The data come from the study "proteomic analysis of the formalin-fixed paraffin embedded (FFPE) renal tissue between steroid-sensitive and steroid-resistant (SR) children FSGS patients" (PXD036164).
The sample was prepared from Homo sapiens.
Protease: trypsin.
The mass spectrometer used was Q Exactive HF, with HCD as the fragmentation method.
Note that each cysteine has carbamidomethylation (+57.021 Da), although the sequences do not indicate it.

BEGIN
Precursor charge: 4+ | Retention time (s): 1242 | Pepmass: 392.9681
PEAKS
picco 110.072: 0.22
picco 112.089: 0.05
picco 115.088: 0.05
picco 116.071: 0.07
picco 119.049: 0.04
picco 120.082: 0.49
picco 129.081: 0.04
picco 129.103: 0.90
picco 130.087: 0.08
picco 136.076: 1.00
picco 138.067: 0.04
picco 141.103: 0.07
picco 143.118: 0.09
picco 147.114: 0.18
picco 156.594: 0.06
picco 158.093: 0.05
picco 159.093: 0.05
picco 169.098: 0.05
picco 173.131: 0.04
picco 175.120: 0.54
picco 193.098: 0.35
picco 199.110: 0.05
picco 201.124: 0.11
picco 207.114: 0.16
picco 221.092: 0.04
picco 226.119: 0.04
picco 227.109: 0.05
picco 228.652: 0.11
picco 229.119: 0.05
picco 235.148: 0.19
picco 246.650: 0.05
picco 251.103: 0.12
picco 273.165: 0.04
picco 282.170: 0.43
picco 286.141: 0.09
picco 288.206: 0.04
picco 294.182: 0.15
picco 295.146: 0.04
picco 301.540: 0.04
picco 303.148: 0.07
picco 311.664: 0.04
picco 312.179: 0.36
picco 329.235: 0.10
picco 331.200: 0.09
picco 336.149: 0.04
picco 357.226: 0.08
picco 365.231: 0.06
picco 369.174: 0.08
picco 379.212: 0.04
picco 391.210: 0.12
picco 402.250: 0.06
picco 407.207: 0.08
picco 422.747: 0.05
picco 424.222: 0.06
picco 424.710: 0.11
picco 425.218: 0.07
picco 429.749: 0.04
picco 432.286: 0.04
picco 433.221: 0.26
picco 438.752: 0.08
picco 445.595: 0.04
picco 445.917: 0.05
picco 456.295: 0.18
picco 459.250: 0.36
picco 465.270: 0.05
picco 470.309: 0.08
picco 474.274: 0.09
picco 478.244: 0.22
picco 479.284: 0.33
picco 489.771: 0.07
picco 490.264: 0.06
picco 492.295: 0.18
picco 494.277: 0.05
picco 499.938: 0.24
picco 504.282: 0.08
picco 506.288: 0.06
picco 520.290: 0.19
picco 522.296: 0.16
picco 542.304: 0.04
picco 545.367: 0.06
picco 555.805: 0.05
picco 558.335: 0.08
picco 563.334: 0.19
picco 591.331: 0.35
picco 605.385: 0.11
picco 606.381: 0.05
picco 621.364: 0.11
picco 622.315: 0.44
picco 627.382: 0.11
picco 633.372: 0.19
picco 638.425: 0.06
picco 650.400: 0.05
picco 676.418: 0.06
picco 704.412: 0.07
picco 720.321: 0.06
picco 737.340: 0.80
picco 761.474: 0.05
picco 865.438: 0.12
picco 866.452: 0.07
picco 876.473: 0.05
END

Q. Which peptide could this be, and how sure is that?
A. AYRSIIKDYFHR [very strong]

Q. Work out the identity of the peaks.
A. imm H = 110.072; imm R-NH3 = 112.089; imm F = 120.082; imm Y = 136.076; y2^2 = 156.594; y1-NH3 = 158.093; SI-CO internal = 173.131; y1 = 175.120; SI internal = 201.124; a2 = 207.114; y4-NH3^2 = 303.148; y4^2 = 311.664; y2 = 312.179; RSI internal = 357.226; y5^2 = 369.174; b3 = 391.210; YRS internal = 407.207; y6-H2O^2 = 424.222; y6-NH3^2 = 424.710; y6^2 = 433.221; y3 = 459.250; b8-H2O^2 = 465.270; RSII internal = 470.309; b8^2 = 474.274; b4 = 478.244; y7^2 = 489.771; y11^3 = 499.938; YRSI internal = 520.290; b9^2 = 555.805; a5 = 563.334; b5 = 591.331; y4 = 622.315; a6 = 676.418; b6 = 704.412; y5-NH3 = 720.321; y5 = 737.340; y6 = 865.438